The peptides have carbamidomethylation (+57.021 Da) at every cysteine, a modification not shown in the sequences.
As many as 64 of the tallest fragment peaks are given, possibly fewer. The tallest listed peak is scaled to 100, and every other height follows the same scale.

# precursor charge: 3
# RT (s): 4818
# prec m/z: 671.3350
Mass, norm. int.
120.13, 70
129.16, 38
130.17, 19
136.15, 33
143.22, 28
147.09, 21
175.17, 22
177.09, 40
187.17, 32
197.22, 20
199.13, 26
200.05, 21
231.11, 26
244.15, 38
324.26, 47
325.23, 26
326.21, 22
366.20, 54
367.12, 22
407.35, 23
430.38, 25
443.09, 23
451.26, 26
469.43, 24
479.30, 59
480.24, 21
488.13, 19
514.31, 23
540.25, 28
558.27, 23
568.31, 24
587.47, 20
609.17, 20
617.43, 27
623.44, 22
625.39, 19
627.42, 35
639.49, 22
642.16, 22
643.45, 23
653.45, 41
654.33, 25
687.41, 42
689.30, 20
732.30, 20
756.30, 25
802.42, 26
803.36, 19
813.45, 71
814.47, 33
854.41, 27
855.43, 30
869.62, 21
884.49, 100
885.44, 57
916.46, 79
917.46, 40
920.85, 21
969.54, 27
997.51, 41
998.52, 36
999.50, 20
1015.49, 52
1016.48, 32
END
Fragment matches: 175.17 [y1], 540.25 [y4], 687.41 [y5], 802.42 [y6], 916.46 [y7], 1015.49 [y8], 514.31 [b4], 627.42 [b5], 813.45 [b7], 407.35 [b7 2+], 884.49 [b8], 443.09 [b8 2+], 997.51 [b9], 451.26 [y3-H2O], 129.16 [a1], 120.13 [Imm-F], 136.15 [Imm-Y], 814.47 [b7 iso1], 885.44 [b8 iso1], 917.46 [y7 iso1], 1016.48 [y8 iso1]
Putative IDs:
1) RLEDLADAIVNDFAYMR (0.99)
Modifications: none
Calculated mass: 2010.9833 Da
Precursor mass error: -0.1 ppm
Bonds covered: 10 of 16
Source protein: GOLD domain-containing protein (A0A913WW57)
Residues: 141-157
Species: Exaiptasia diaphana
Residues the ladder does not order: R1-D4, A6-D7, A14-M16

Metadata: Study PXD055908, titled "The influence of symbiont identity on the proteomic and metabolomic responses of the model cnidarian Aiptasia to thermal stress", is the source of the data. The sample is from Exaiptasia diaphana. The study asks how the identity of the dinoflagellate symbiont (native Breviolum minutum versus non-native Symbiodinium microadriaticum or Durusdinium trenchii) shapes the host proteome and metabolome response of the anemone Aiptasia to heat stress. Inoculated anemones were kept at control temperature or ramped to 32 °C, with 5 replicate jars per symbiont and temperature, and the host fraction was analysed. Sample details: material: host tissue fraction (symbionts removed). enzyme=trypsin. MS2 spectra: HCD, acquired on Orbitrap Fusion Lumos. Fragment masses are of low resolution, good to about 0.5 m/z.